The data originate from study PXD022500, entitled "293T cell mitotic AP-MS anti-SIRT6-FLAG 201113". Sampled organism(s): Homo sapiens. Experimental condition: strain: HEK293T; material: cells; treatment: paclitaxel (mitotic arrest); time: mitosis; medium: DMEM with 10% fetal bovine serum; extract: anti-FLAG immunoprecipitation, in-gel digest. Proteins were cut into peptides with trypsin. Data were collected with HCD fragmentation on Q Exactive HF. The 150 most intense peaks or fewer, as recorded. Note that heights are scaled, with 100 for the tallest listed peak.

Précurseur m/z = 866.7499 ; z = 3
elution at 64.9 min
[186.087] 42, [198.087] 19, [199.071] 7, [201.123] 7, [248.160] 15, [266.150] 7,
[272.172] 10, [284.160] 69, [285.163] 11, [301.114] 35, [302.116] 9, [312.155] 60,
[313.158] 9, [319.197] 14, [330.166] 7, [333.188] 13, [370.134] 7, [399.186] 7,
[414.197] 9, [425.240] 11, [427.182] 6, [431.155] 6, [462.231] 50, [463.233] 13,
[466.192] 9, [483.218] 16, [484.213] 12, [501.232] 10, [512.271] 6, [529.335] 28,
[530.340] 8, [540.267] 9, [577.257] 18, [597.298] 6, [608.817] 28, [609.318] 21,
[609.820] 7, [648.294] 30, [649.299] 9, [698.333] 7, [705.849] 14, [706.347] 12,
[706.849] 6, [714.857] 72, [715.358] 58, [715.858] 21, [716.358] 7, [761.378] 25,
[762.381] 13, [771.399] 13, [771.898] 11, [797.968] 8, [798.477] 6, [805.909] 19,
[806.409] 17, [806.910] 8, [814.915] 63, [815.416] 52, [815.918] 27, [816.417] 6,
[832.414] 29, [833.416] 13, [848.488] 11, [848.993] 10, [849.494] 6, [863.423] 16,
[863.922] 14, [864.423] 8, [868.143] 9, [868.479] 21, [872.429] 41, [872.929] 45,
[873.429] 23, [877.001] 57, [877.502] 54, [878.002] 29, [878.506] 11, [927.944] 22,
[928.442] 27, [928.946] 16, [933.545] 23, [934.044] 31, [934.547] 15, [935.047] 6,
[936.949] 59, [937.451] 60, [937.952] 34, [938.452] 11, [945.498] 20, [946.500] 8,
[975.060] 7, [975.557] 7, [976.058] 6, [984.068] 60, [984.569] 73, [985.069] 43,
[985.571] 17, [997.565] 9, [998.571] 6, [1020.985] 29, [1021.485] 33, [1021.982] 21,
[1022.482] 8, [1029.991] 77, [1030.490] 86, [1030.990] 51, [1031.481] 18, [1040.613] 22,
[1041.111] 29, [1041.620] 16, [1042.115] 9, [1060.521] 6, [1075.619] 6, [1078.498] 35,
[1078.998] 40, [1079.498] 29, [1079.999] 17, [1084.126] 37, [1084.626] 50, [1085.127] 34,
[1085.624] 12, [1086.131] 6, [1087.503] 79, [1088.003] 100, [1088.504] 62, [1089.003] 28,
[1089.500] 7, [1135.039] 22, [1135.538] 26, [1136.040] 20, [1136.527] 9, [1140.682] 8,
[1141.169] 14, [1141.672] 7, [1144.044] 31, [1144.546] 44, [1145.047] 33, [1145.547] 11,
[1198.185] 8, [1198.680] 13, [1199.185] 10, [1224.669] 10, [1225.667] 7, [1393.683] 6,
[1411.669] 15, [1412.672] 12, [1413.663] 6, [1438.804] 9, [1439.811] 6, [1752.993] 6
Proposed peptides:
* DTILD[-18.0106]WEDSLPDRDLALADEASR, moderate
* DTILDWED[-18.0106]SLPDRDLALADEASR, very weak
* DTILDWE[-18.0106]DSLPDRDLALADEASR, very weak
Same sequence; the site is what is uncertain.
Fragment annotation, assuming the first:
1030.49,y18++ M+1
1029.99,y18++
714.86,y13++
814.92,y15++
312.16,b3-H2O
937.45,y17++ M+1
936.95,y17++
715.36,y13++ M+1
815.42,y15++ M+1
1030.99,y18++ M+2
462.23,y4
872.93,y16++ M+1
872.43,y16++
1079.00,y19++ M+1
1078.50,y19++
937.95,y17++ M+2
1021.49,y18-H2O++ M+1
648.29,y6
832.41,y8
1079.50,y19++ M+2
1020.99,y18-H2O++
608.82,y11++
928.44,y17-H2O++ M+1
815.92,y15++ M+2
1135.54,y20++ M+1
761.38,y7
873.43,y16++ M+2
927.94,y17-H2O++
1135.04,y20++
1021.98,y18-H2O++ M+2
715.86,y13++ M+2
609.32,y11++ M+1
1136.04,y20++ M+2
945.50,y9
805.91,y15-H2O++
577.26,y5
1080.00,y19++ M+3
806.41,y15-H2O++ M+1
928.95,y17-H2O++ M+2
863.42,y16-H2O++
1411.67,y13-NH3
863.92,y16-H2O++ M+1
705.85,y13-H2O++
333.19,y3
762.38,y7 M+1
771.40,y14++
833.42,y8 M+1
463.23,y4 M+1
706.35,y13-H2O++ M+1
484.21,int. PDRD
1412.67,y13-NH3 M+1
938.45,y17++ M+3
425.24,b4-H2O
771.90,y14++ M+1
649.30,y6 M+1
540.27,b5
313.16,b3-H2O M+1
806.91,y15-H2O++ M+2
864.42,y16-H2O++ M+2
946.50,y9 M+1
1022.48,y18-H2O++ M+3
199.07,b2-H2O
201.12,int. SL
609.82,y11++ M+2
716.36,y13++ M+3
330.17,b3
706.85,y13-H2O++ M+2
1060.52,y10
512.27,a5
816.42,y15++ M+3
597.30,int. PDRDL
431.16,int. WED